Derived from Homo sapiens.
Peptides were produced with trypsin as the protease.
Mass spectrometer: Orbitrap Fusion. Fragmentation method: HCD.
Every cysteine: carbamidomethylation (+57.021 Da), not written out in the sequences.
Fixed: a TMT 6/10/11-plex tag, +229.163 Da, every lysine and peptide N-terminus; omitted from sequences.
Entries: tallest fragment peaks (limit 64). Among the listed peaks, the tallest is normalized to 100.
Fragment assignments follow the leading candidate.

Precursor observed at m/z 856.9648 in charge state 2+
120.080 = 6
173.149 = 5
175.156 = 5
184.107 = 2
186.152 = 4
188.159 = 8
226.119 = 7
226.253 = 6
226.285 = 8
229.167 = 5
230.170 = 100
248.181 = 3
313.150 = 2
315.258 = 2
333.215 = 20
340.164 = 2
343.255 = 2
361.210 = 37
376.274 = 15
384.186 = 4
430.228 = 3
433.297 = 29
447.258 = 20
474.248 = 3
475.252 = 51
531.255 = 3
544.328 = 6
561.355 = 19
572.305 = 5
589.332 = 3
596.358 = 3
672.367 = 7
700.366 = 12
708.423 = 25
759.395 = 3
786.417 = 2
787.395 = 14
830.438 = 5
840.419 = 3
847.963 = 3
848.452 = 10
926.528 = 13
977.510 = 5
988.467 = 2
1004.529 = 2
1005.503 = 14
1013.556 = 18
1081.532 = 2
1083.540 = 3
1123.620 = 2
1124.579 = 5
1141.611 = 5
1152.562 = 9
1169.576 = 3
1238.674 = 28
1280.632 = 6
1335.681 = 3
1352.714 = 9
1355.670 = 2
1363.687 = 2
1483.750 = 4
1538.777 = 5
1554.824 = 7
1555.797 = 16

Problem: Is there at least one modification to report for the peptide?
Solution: No.

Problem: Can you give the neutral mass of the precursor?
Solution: That works out to 1711.915 Da: (m/z − 1.00728) × 2.

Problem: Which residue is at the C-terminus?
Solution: Residue: lysine (K).

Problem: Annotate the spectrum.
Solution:
* 376.274 = y1 +K
* 433.297 = y2 +G
* 561.355 = y3 +Q
* 708.423 = y4 +F
* 926.528 = y6 +AF
* 1013.556 = y7 +S
* 1141.611 = y8 +Q
* 1238.674 = y9 +P
* 1352.714 = y10 +N
* 361.210 = b1 +M
* 475.252 = b2 +N
* 572.305 = b3 +P
* 700.366 = b4 +Q
* 787.395 = b5 +S
* 1005.503 = b7 +AF
* 1152.562 = b8 +F
* 1280.632 = b9 +Q
* 544.328 = y3-NH3
* 1335.681 = y10-NH3
* 840.419 = b6-H2O
* 988.467 = b7-NH3
* 333.215 = a1
* 447.258 = a2
* 672.367 = a4
* 759.395 = a5
* 977.510 = a7
* 1124.579 = a8
* 847.963 = p-H2O 2+
* 848.452 = p-NH3 2+
* 226.119 = PQ internal
* 313.150 = PQS internal
* 384.186 = PQSA internal
* 531.255 = PQSAF internal
* 120.080 = immonium F
* 230.170 = cleaved tag

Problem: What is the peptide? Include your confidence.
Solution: MNPQSAFFQGK
Confidence in the match: confident, 99%

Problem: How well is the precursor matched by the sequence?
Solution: theoretical_mz=856.9634; error=+1.7 ppm.

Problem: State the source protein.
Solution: Sterol carrier protein 2 (SCP2, P22307), residues 512 to 522.